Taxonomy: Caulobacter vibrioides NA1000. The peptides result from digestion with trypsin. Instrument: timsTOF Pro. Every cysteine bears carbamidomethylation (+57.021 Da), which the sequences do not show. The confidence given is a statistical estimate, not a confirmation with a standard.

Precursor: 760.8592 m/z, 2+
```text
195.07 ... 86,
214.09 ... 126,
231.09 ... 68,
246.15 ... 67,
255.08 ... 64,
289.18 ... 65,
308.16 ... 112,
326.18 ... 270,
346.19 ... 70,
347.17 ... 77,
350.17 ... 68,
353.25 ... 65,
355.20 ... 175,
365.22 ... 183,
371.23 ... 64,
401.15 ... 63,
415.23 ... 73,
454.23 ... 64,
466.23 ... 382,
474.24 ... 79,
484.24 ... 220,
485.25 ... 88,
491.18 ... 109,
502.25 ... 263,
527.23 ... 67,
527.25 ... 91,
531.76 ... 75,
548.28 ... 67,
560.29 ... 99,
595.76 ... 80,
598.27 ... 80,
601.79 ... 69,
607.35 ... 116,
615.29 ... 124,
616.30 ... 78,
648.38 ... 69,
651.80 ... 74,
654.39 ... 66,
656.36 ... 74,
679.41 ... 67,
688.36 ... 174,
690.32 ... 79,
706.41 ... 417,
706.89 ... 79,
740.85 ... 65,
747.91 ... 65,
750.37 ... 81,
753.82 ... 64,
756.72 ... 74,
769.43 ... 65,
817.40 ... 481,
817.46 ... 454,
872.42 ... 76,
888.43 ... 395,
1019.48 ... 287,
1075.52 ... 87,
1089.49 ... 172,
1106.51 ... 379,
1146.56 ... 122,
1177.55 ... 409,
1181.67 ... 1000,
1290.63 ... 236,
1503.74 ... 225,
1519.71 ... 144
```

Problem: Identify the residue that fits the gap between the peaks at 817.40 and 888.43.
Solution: Peak-to-peak difference 71.03; matches alanine (A), residue mass 71.04.

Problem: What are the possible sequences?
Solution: ETLASMAEQAQWR
Probability correct: 0.99

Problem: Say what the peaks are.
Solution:
mz,ion
560.29,y4+
688.36,y5+
817.40,y6+
888.43,y7+
1019.48,y8+
1106.51,y9+
1177.55,y10+
1290.63,y11+
231.09,b2+
502.25,b5+
1089.49,y9-NH3+
326.18,b3-H2O+
484.24,b5-H2O+
615.29,b6-H2O+

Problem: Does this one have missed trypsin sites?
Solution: Zero.

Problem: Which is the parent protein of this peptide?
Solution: Cysteine desulfurase (CCNA_01941, A0A0H3CAQ6), residues 253 to 265.